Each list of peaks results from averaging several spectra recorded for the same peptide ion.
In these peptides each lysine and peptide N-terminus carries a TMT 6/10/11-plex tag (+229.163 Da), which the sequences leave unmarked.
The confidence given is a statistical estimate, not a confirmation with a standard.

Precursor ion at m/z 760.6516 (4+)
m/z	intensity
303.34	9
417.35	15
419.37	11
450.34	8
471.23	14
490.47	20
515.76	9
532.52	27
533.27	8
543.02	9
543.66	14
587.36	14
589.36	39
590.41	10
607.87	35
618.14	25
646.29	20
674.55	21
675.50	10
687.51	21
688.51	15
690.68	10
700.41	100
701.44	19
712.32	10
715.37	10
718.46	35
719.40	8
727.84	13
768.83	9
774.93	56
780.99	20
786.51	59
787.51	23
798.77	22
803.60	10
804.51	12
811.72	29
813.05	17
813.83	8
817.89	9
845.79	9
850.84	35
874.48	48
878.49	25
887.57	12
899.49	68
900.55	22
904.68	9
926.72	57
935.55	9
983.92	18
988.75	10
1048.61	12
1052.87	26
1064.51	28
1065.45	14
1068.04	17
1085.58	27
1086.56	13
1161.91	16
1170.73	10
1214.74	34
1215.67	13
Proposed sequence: IMLLPEEDPNATHIM(ox)IATGTGVAPFR (0.90)
Mods: oxidation on M15
Molecular formula: C132[13C]4H220N33[15N]O40S2
Monoisotopic mass: 3038.5772 Da
Share of listed intensity explained: 25%
Fragment annotation:
m/z 419.37: y3
m/z 587.36: b3
m/z 589.36: y5
m/z 590.41: y5 isotope
m/z 646.29: y6
m/z 700.41: b4
m/z 701.44: b4 isotope
m/z 780.99: y22(3+)
m/z 804.51: y8
m/z 845.79: b13(2+)
m/z 926.72: b6 or y18-18(2+)
m/z 935.55: y18(2+)
m/z 1068.04: b17(2+)
m/z 1170.73: y22(2+) or b8

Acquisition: This one is from Zea mays. Fragmentation used: CID. Fragment masses are of low resolution, good to about 0.5 m/z.